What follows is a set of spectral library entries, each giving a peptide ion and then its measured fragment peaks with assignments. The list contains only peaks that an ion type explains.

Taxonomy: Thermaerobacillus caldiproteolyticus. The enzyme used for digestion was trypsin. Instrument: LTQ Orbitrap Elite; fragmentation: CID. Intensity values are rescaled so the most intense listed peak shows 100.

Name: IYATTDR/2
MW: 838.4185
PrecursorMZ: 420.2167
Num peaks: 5
348.193 9 b3
391.197 4 y3
492.238 15 y4
563.272 100 y5
708.337 1 y6-H2O
Estimated confidence: 98%